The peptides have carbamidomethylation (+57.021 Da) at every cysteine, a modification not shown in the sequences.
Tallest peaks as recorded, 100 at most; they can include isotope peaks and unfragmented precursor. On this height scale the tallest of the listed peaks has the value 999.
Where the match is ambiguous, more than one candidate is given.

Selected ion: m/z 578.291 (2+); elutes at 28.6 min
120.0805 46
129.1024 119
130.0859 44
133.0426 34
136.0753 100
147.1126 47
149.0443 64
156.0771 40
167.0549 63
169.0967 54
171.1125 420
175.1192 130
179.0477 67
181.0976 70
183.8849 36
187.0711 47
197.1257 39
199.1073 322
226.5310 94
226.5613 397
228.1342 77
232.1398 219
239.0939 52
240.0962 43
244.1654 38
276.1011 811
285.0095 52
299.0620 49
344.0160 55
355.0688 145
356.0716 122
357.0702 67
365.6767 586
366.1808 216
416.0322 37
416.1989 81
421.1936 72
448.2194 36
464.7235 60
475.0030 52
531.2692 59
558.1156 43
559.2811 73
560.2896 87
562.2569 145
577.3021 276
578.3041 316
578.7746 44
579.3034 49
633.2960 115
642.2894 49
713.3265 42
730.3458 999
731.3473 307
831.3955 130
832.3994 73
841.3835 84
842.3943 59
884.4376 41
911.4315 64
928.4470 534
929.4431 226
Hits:
1) GGIPTPANTDGR, probability 0.99
Mods: none; Chemical formula: C47H78N16O18; Calculated mass: 1154.5680 Da; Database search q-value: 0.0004; Source protein: Alanine--tRNA ligase (alaS, A0AAE5XBR6); Protein positions: 185-196; Precursor neutral mass: 1154.567 Da; Peptide ends: one end was not made by the enzyme; Residues whose order the peaks leave open: G1-I3, T9-D10
Fragment matches: 175.1192 [y1]; 232.1398 [y2]; 448.2194 [y4]; 562.2569 [y5]; 633.2960 [y6]; 730.3458 [y7]; 365.6767 [y7^2+]; 831.3955 [y8]; 416.1989 [y8^2+]; 928.4470 [y9]; 464.7235 [y9^2+]; 228.1342 [b3]; 713.3265 [y7-NH3]; 169.0967 [int PA]; 171.1125 [int GI]; 181.0976 [int PT-H2O]; 199.1073 [int PT]; 366.1808 [y7^2+ isotope]; 731.3473 [y7 isotope]; 832.3994 [y8 isotope]; 929.4431 [y9 isotope]

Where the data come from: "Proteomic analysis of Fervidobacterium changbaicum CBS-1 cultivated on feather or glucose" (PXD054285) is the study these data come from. The sample was taken from Fervidobacterium changbaicum. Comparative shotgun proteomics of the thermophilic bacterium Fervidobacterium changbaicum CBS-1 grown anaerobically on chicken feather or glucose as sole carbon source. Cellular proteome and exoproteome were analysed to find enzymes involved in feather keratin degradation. Sample details: strain: CBS-1; genome: CP026721. The sample was digested using trypsin. Acquisition was done on Orbitrap Exploris 480.